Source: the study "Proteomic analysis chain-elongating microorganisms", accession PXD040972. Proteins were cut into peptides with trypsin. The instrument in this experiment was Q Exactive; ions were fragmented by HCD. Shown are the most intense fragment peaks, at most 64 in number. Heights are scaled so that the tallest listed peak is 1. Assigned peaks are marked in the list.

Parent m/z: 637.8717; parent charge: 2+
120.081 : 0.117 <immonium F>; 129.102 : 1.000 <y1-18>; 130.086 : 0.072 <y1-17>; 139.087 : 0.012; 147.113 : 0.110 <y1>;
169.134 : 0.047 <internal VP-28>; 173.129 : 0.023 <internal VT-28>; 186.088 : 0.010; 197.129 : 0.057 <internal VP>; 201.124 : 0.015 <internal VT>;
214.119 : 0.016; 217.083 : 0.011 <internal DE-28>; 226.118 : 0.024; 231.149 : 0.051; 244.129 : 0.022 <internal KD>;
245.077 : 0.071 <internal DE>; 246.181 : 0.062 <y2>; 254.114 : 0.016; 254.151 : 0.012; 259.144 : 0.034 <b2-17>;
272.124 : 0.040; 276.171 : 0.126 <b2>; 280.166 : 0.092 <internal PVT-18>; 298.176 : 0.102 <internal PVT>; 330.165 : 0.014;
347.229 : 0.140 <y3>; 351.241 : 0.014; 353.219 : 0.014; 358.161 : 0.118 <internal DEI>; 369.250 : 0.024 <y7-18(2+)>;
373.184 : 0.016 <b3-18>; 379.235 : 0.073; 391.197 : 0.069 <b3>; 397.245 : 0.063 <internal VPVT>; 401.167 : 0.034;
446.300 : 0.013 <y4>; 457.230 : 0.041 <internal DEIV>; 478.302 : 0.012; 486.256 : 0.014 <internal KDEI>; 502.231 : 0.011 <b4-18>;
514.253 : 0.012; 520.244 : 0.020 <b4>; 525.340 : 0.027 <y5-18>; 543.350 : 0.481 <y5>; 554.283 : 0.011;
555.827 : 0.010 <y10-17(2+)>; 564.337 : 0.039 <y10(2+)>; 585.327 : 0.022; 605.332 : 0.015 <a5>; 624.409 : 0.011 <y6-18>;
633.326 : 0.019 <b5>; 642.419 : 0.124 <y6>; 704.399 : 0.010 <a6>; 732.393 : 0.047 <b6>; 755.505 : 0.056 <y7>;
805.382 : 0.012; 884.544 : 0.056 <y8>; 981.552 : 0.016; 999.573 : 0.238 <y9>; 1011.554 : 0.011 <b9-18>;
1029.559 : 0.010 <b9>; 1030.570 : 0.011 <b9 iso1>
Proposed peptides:
- FKDEIVPVTVK 99%
Elemental formula: C60H99N13O17
Precursor error: +0.5 ppm
Intensity explained: 90%
Bonds covered: 10 of 10